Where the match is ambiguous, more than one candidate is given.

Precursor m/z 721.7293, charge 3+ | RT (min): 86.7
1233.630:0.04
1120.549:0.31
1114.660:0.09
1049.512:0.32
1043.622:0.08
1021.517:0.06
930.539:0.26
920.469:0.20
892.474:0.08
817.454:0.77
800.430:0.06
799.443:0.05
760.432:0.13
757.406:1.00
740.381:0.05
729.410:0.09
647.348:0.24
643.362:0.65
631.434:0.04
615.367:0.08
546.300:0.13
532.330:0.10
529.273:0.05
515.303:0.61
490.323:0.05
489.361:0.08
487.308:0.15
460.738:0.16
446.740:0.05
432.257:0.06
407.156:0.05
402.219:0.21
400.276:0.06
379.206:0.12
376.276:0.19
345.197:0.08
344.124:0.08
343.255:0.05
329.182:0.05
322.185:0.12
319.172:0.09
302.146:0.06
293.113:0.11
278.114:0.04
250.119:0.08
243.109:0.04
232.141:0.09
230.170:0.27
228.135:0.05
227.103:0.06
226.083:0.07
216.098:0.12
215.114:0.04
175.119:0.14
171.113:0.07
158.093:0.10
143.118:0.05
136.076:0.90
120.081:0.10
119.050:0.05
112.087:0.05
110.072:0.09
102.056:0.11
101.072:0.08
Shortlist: {"(+229.16)-DGLQNYEALLGLTNLSGR": "secure, 99%"}
Calculated monoisotopic mass: 2162.1534 Da
Precursor error: +5.8 ppm
Share of listed intensity explained: 85%
Species: Mus musculus
Precursor neutral mass: 2162.166 Da
Fragment ions: b5+ 757.406, immonium Y 136.076, y8+ 817.454, b4+ 643.362, b3+ 515.303, b7+ 1049.512, b8+ 1120.549, intact tag 230.170, y9+ 930.539, y6+ 647.348, b2+ 402.219, b6+ 920.469, a3+ 487.308, y1+ 175.119, y7+ 760.432, y5+ 546.300, internal TN 216.098, immonium E 102.056, internal YE 293.113, y1-NH3+ 158.093, y3+ 319.172, y2+ 232.141, y11+ 1114.660, a5+ 729.410, a6+ 892.474, internal NY-CO 250.119, a4+ 615.367, immonium Q 101.072, b1+ 345.197, y10+ 1043.622, internal GL 171.113, y4+ 432.257, a7+ 1021.517, y8-NH3+ 800.430, y3-NH3+ 302.146, internal LTN 329.182, internal GL-CO 143.118, y8-H2O+ 799.443, internal NL 228.135, immonium R-NH3 112.087, internal NYE 407.156, y5-NH3+ 529.273, b5-NH3+ 740.381, y2-NH3+ 215.114, b9+ 1233.630, internal NY 278.114, internal QN 243.109

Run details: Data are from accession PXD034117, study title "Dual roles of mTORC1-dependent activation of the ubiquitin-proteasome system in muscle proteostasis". The specimen is from Mus musculus. Protease used: trypsin. Data were collected on Q Exactive HF.